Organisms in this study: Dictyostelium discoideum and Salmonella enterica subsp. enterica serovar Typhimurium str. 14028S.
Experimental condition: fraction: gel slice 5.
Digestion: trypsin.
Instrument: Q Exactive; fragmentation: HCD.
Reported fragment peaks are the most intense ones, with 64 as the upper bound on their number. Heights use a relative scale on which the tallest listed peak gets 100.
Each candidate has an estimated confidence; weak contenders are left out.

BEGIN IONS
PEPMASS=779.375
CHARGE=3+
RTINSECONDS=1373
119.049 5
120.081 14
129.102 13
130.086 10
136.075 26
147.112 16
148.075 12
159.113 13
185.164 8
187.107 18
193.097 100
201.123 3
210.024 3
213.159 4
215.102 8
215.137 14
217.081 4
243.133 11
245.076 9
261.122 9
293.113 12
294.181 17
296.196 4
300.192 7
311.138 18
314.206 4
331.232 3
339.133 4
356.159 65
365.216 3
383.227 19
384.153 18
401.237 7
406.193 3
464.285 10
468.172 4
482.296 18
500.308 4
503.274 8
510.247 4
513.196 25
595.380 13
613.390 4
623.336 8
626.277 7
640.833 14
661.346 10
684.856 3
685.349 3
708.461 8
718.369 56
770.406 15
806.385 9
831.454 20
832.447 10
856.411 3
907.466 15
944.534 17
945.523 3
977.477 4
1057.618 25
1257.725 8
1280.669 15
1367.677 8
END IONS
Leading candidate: (+57.02)-YYELVDESPYIHFLSEFK
How sure: medium, 75%
Annotation:
mz,ion
120.081,imm. F
129.102,y1-H2O
130.086,y1-NH3
136.075,imm. Y
147.112,y1
185.164,int(LV-CO)
187.107,int(VD-CO)
193.097,a1
201.123,int(LS)
213.159,int(LV)
215.102,int(VD)
215.137,int(EL-CO)
217.081,int(ES)
243.133,int(EL)
245.076,int(DE)
261.122,int(PY)
293.113,int(YE)
294.181,y2
356.159,a2
384.153,b2
406.193,y3-NH3
510.247,y4
513.196,b3
623.336,y5
626.277,b4
640.833,y10^2
770.406,y6
806.385,y13^2
907.466,y7
1280.669,y10
1367.677,y11